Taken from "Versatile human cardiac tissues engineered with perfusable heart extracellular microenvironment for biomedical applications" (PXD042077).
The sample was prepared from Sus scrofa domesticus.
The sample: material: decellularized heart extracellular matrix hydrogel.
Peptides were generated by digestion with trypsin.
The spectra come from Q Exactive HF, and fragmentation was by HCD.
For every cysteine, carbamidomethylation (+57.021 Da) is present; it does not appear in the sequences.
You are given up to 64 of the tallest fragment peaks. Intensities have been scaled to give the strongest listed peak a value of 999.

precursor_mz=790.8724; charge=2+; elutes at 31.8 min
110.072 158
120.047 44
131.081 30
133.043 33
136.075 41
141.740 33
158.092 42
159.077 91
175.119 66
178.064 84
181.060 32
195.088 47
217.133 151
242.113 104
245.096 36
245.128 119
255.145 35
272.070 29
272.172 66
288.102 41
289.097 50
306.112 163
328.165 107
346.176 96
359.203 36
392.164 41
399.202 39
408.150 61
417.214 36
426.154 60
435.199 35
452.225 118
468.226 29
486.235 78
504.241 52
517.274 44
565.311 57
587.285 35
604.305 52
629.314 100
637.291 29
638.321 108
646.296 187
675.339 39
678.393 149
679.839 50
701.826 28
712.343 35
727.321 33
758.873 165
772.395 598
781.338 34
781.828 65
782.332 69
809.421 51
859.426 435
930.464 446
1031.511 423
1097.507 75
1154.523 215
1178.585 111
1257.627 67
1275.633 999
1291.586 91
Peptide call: SAM[Oxidation]PFTASPASSASPR
How sure: 0.99
Also possible: none in contention
Formula: C66H105N19O24S
Calculated mass: 1579.7301 Da
Error: +0.1 ppm
Bonds covered: 13 of 15
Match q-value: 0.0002
Observed mass: 1579.730 Da
Order taken from the database: S1-A2, S12-A13
Marked peaks: {"y13": 1275.633, "y8": 772.395, "y10": 930.464, "y9": 859.426, "y11": 1031.511, "precursor-CH4SO 2+": 758.873, "b3": 306.112, "int PF-CO": 217.133, "int PF": 245.128, "y12": 1178.585, "y13 2+": 638.321, "int PFT-H2O": 328.165, "b3-CH4SO": 242.113, "y13-H2O 2+": 629.314, "int PFT": 346.176, "b2": 159.077, "b5-CH4SO": 486.235, "y13-H2O": 1257.627, "y2": 272.172, "y1": 175.119, "y6": 604.305, "y5": 517.274, "y1-NH3": 158.092, "int M[Oxidation]PF": 392.164, "b3-H2O": 288.102, "y7": 675.339, "int M[Oxidation]P": 245.096, "int PFTA": 417.214, "y3": 359.203, "y2-NH3": 255.145, "y6-NH3": 587.285, "a2": 131.081}